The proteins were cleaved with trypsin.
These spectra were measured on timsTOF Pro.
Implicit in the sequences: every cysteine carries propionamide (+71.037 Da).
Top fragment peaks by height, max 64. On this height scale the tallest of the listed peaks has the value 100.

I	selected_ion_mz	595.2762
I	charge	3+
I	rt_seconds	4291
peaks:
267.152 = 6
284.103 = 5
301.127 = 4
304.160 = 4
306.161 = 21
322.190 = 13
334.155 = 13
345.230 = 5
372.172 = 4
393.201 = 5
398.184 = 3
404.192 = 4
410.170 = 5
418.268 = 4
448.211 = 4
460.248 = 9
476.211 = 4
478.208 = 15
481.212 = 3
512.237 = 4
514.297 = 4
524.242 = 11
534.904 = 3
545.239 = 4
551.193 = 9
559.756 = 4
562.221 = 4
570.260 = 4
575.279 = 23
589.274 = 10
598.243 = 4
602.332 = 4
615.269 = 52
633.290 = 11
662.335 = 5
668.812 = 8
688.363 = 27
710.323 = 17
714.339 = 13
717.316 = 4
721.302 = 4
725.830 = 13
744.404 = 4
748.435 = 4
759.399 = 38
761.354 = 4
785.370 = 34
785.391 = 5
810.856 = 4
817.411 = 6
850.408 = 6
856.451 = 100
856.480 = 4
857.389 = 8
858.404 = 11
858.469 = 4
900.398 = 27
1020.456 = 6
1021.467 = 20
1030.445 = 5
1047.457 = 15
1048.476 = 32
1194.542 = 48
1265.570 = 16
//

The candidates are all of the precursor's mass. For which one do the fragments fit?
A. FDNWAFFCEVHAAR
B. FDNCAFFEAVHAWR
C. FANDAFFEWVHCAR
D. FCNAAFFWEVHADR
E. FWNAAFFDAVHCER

FWNAAFFDAVHCER, labeled E.

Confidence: 0.99
Ion assignments: 615.269 (y4), 1194.542 (y9), 785.370 (y6), 900.398 (y7), 306.161 (a2), 1265.570 (y10), 478.208 (y3), 1047.457 (y8), 725.830 (y12^2+), 334.155 (b2), 714.339 (y5), 633.290 (y10^2+), 524.242 (y8^2+), 589.274 (parent-18^3+), 668.812 (y11^2+), 410.170 (FFD internal), 1030.445 (y8-17), 598.243 (y4-17), 717.316 (y12-17^2+), 404.192 (NAAF internal), 301.127 (WN internal), 304.160 (y2), 481.212 (AFFD internal)